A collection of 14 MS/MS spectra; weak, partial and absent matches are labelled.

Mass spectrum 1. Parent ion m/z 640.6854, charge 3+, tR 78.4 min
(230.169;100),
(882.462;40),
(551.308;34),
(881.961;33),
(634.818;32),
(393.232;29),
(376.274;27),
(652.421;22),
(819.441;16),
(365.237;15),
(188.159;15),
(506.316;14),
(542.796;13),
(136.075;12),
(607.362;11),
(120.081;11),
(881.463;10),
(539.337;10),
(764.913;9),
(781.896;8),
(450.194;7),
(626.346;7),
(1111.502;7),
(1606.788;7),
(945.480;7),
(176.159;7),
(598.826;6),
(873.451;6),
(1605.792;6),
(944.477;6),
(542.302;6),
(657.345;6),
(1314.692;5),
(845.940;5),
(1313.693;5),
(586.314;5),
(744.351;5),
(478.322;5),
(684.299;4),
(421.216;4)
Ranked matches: unassigned
Measured neutral mass: 1919.034 Da

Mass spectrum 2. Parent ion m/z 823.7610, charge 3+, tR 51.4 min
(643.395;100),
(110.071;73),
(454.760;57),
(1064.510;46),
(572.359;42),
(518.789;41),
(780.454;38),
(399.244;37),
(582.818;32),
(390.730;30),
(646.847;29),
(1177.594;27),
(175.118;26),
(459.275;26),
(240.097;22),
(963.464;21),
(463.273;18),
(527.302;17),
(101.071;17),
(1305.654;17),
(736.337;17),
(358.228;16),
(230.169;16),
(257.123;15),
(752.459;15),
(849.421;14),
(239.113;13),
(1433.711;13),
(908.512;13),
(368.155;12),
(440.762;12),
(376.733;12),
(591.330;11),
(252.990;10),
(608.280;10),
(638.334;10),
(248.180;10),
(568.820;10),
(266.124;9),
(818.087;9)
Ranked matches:
1. (tmt)-QTIAHQQQQLTNLQM(diox)AAQR (confidence 85%)
PTMs: a TMT 6/10/11-plex tag on the N-terminus and dioxidation on M15
Cleavages seen: 15 of 18
Measured neutral mass: 2468.261 Da
Order not fixed by the main ion series: M15-Q18
Peaks accounted for:
643.40: b4
110.07: immonium H
454.76: b6 2+
1064.51: y9
572.36: b3
518.79: b7 2+
780.45: b5
582.82: b8 2+
390.73: b5 2+
646.85: b9 2+
1177.59: y10
175.12: y1
459.28: b2
963.46: y8
101.07: immonium Q
1305.65: y11
736.34: y6
358.23: b1
230.17: cleaved tag
257.12: QQ internal
752.46: a5
849.42: y7
1433.71: y12
908.51: b6
608.28: y5
638.33: b9-NH3 2+
266.12: HQ internal
818.09: p-NH3 3+

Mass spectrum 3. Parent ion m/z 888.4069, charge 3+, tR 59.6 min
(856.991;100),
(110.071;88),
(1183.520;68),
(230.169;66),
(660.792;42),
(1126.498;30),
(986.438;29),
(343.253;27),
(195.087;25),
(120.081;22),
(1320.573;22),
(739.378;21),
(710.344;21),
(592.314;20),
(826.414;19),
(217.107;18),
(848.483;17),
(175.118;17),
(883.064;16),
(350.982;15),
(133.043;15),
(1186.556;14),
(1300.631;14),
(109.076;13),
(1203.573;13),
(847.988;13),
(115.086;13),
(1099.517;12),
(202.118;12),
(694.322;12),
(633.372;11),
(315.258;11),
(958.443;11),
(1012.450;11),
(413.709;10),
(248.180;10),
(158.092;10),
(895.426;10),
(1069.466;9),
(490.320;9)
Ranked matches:
1. (tmt)-STSSFSC(cam)LSRHGGGGGGFGGGGFGSR with an M+1 precursor (confidence 90%)
PTMs: a TMT 6/10/11-plex tag on the N-terminus and carbamidomethylation on C7
Cleavages seen: 13 of 25
Measured neutral mass: 2662.199 Da (M+1 peak)
Order not fixed by the main ion series: S1-S4, G15-F18, G19-S25
Peaks accounted for:
110.07: immonium H
1183.52: y15
230.17: cleaved tag
660.79: y16 2+
1126.50: y14
986.44: b7
195.09: HG internal
120.08: immonium F
1320.57: y16
739.38: b5
592.31: b4
826.41: b6
175.12: y1
133.04: immonium C(cam)
1186.56: b9
1099.52: b8
694.32: y8
958.44: a7
1012.45: y12
158.09: y1-NH3
1069.47: y13

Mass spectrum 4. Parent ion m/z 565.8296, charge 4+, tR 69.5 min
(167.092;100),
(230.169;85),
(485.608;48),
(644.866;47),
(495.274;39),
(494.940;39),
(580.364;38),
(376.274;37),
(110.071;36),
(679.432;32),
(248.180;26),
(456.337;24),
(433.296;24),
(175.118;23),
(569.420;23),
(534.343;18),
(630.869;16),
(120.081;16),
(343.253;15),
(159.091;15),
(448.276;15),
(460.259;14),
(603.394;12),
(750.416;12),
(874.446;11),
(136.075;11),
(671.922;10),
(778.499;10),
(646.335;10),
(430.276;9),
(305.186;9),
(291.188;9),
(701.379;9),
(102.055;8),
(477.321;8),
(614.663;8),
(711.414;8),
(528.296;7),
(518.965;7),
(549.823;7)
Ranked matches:
1. (tmt)-TEWLDGK(tmt)H(cam)VVFGK(tmt) (confidence 90%)
PTMs: a TMT 6/10/11-plex tag on the N-terminus, a TMT 6/10/11-plex tag on K7, carbamidomethylation on H8 and a TMT 6/10/11-plex tag on K13
Cleavages seen: 9 of 12
Measured neutral mass: 2259.289 Da
Order not fixed by the main ion series: T1-E2, L4-D5, G6-K7
Peaks accounted for:
230.17: cleaved tag
644.87: b7 2+
495.27: b8 3+ isotope
494.94: b8 3+
580.36: y3
376.27: y1
110.07: immonium H
679.43: y4
433.30: y2
120.08: immonium F
159.09: immonium W
460.26: b2
874.45: b5
778.50: y5
646.34: b3
102.06: immonium E

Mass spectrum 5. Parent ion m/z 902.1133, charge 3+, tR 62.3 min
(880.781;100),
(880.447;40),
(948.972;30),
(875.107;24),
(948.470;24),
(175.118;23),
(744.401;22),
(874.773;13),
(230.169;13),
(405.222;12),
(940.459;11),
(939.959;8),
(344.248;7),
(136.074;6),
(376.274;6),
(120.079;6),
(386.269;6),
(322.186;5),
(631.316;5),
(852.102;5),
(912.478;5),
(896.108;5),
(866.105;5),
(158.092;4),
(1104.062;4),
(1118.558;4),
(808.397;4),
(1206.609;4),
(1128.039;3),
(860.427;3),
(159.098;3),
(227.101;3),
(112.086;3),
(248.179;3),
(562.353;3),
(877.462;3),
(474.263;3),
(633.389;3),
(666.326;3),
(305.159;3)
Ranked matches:
1. (tmt)-RFQAQSLGTTYVYDFPEM(ox)FR with an M+3 precursor (confidence 55%)
Measured neutral mass: 2703.318 Da (M+3 peak)
Peaks accounted for:
175.12: y1
230.17: cleaved tag
405.22: y3-CH4SO
136.07: immonium Y
120.08: immonium F
386.27: b1
322.19: y2
631.32: y5-CH4SO
158.09: y1-NH3
112.09: immonium R-NH3
474.26: b6 2+
305.16: y2-NH3

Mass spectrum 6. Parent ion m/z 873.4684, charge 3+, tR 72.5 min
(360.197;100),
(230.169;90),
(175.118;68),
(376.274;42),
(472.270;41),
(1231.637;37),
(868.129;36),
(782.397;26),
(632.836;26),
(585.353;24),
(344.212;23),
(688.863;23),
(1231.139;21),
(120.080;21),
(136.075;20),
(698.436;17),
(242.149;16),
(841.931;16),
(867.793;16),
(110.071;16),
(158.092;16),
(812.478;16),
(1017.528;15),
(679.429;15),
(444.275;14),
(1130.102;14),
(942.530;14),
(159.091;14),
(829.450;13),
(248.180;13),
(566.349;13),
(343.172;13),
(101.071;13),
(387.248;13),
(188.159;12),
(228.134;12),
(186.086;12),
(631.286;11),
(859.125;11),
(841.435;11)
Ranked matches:
1. (tmt)-NQILNLTTDNANILLQIDNAR plus a sodium ion in place of a proton (+21.982 Da), site not determined (confidence 40%)
Measured neutral mass: 2617.383 Da
Peaks accounted for:
360.20: y3
230.17: cleaved tag
175.12: y1
472.27: b2
868.13: p-NH3 3+ isotope
585.35: b3
344.21: b1
698.44: b4
242.15: QI internal
867.79: p-NH3 3+
158.09: y1-NH3
812.48: b5
1017.53: y18 2+
444.28: a2
942.53: y8
829.45: y7
343.17: y3-NH3
101.07: immonium Q
228.13: LN internal
186.09: NA internal

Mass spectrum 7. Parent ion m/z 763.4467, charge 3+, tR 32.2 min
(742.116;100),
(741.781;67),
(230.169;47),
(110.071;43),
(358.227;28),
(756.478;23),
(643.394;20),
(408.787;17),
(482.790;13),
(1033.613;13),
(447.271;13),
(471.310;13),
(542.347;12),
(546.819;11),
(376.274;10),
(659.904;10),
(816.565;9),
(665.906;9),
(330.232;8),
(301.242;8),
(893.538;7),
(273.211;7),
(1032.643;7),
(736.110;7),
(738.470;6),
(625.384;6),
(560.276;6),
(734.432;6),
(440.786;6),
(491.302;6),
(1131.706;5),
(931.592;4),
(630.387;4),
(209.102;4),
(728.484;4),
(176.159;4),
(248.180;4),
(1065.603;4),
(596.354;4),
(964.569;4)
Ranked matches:
1. (tmt)-QIATLHAQVTDM(ox)K(tmt)K(tmt) with an M+1 precursor (confidence 98%)
PTMs: a TMT 6/10/11-plex tag on the N-terminus, oxidation on M12, a TMT 6/10/11-plex tag on K13 and a TMT 6/10/11-plex tag on K14
Cleavages seen: 11 of 13
Measured neutral mass: 2287.318 Da (M+1 peak)
Order not fixed by the main ion series: T10-D11, M12-K13
Peaks accounted for:
742.12: p-CH4SO 3+ isotope
741.78: p-CH4SO 3+
230.17: cleaved tag
110.07: immonium H
358.23: b1
756.48: b5
643.39: b4
408.79: y3-CH4SO 2+
482.79: b7 2+
447.27: b6 2+
471.31: b2
542.35: b3
546.82: b8 2+
376.27: y1
816.57: y3-CH4SO
330.23: a1
893.54: b6
1032.64: y5-CH4SO
738.47: b5-H2O
625.38: b4-H2O
440.79: y3 2+
1131.71: y6-CH4SO
931.59: y4-CH4SO
728.48: a5
596.35: b9 2+
964.57: b7

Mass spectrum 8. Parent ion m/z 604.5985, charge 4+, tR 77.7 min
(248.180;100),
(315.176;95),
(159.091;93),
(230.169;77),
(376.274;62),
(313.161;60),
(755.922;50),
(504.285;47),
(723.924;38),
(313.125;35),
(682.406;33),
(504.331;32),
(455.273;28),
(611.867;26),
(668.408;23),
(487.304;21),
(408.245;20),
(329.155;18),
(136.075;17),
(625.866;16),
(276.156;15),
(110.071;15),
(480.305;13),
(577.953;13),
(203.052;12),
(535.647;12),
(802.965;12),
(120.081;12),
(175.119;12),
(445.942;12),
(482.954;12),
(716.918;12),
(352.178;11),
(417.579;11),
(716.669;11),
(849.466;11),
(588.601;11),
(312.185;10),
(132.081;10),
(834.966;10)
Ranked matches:
1. (tmt)-K(tmt)TRDQYLM(ox)WLTQK(tmt) with an M+1 precursor (confidence 98%)
PTMs: a TMT 6/10/11-plex tag on the N-terminus, a TMT 6/10/11-plex tag on K1, oxidation on M8 and a TMT 6/10/11-plex tag on K13
Cleavages seen: 6 of 12
Measured neutral mass: 2414.365 Da (M+1 peak)
Order not fixed by the main ion series: K1-D4, Q5-Y6, W9-T11
Peaks accounted for:
159.09: immonium W
230.17: cleaved tag
376.27: y1
755.92: b8 2+
504.29: b8 3+
682.41: b7 2+
504.33: y2
455.27: b7 3+
487.30: y2-NH3
136.08: immonium Y
625.87: b6 2+
480.31: b4 2+
417.58: b6 3+

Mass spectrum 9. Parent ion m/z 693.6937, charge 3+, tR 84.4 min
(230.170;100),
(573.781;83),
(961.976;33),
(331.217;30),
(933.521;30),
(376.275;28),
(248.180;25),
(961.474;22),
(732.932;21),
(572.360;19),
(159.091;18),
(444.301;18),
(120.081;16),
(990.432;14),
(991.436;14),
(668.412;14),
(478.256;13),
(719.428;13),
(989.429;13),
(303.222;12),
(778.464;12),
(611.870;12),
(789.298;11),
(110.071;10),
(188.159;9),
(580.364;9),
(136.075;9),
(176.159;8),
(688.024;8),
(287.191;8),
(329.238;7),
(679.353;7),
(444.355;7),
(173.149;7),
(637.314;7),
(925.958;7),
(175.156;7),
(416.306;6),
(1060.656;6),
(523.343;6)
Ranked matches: no confident match
Measured neutral mass: 2078.059 Da

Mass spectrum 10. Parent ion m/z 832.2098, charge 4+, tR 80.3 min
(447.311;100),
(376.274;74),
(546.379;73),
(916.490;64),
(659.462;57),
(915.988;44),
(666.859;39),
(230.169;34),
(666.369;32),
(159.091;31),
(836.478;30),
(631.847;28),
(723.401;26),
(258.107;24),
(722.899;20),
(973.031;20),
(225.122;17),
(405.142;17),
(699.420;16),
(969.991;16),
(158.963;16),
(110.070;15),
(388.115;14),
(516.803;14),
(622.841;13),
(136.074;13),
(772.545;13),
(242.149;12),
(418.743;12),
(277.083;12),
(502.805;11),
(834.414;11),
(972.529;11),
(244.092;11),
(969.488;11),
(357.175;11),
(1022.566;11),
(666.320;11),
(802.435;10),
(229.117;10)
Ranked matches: unknown
Measured neutral mass: 3324.810 Da

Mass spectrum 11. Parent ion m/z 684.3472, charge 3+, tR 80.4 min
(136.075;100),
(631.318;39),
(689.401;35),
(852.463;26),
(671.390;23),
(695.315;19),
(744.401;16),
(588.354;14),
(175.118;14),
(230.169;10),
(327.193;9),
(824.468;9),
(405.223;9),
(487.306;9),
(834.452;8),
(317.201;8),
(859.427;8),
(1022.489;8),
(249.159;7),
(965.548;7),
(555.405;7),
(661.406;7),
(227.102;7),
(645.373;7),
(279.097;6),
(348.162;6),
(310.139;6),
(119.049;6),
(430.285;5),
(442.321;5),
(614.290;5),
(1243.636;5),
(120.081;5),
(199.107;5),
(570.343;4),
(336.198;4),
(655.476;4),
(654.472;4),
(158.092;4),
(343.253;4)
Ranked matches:
1. (tmt)-SLGTTYIYDIPEM(ox)FR (confidence 95%)
PTMs: a TMT 6/10/11-plex tag on the N-terminus and oxidation on M13
Cleavages seen: 10 of 14
Measured neutral mass: 2050.020 Da
Order not fixed by the main ion series: Y8-D9, P11-F14
Peaks accounted for:
136.08: immonium Y
631.32: y5-CH4SO
689.40: b5
852.46: b6
671.39: b5-H2O
695.32: y5
744.40: y6-CH4SO
588.35: b4
175.12: y1
230.17: cleaved tag
824.47: a6
405.22: y3-CH4SO
487.31: b3
834.45: b6-H2O
317.20: b1
859.43: y7-CH4SO
1022.49: y8-CH4SO
965.55: b7
661.41: a5
227.10: PE internal
279.10: YD internal
348.16: y5 2+
430.29: b2
1243.64: b9
120.08: immonium F
199.11: PE-CO internal
570.34: b4-H2O
158.09: y1-NH3

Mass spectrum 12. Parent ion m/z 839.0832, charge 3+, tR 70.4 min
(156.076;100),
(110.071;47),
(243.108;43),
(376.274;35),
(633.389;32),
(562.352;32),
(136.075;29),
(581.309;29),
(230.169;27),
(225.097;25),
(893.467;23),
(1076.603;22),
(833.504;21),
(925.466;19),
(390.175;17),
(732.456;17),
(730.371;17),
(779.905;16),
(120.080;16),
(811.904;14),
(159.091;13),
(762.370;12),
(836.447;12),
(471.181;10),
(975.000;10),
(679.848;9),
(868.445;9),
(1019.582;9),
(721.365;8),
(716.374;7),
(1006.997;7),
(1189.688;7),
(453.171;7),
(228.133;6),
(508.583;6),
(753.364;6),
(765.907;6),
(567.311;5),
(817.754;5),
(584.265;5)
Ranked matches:
1. (tmt)-EENK(tmt)SDM(ox)NTVLNYIFSH (confidence 99%)
PTMs: a TMT 6/10/11-plex tag on the N-terminus, a TMT 6/10/11-plex tag on K4 and oxidation on M7
Cleavages seen: 9 of 16
Measured neutral mass: 2514.228 Da
Order not fixed by the main ion series: E1-D6, M7-T9
Peaks accounted for:
156.08: y1
110.07: immonium H
243.11: y2
136.08: immonium Y
581.31: b6 2+
230.17: cleaved tag
225.10: y2-H2O
925.47: b12 2+
390.18: y3
120.08: immonium F
811.90: b10 2+
762.37: b9 2+
868.45: b11 2+
1007.00: b13 2+
228.13: LN internal
753.36: b9-H2O 2+
817.75: p-CH4SO 3+

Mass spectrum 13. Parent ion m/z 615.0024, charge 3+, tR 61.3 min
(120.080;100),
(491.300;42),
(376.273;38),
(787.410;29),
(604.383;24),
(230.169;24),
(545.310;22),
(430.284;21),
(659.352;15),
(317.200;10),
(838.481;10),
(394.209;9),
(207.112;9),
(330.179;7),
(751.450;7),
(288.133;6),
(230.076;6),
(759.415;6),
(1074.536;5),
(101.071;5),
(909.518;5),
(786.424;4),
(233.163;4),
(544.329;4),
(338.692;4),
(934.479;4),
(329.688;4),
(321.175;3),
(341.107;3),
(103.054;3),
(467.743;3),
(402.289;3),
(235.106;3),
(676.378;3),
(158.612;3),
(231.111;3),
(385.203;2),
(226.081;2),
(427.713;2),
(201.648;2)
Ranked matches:
1. (tmt)-SLN(deam)NQFASFIDK(tmt) (confidence 80%)
2. (tmt)-SLNN(deam)QFASFIDK(tmt) (confidence 15%)
Same sequence; the site is what is uncertain.
Measured neutral mass: 1841.985 Da
Peaks accounted for, taking the likeliest candidate:
120.08: immonium F
491.30: y2
376.27: y1
787.41: b5
604.38: y3
230.17: cleaved tag
545.31: b3
430.28: b2
659.35: b4
317.20: b1
838.48: y5
207.11: SF-CO internal
751.45: y4
230.08: N(deam)N internal
759.42: a5
1074.54: b8-H2O
101.07: immonium Q
909.52: y6
934.48: b6
402.29: a2
235.11: SF internal

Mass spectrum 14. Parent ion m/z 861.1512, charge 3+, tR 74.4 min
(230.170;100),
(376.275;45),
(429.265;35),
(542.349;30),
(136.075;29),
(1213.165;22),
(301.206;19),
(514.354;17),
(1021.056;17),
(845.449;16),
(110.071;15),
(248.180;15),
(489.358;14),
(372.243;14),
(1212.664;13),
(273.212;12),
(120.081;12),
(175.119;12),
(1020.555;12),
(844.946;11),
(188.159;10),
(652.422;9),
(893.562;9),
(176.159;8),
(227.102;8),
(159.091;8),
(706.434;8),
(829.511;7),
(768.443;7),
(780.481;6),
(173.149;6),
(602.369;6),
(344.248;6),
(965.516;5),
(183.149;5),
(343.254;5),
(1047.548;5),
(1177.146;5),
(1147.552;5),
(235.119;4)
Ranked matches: not identified
Measured neutral mass: 2580.432 Da

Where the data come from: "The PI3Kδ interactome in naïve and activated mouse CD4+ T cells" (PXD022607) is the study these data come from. Sample from Mus musculus. Proteins were cut into peptides with trypsin. The peptide ions were fragmented by HCD; the mass spectrometer was Q Exactive Plus.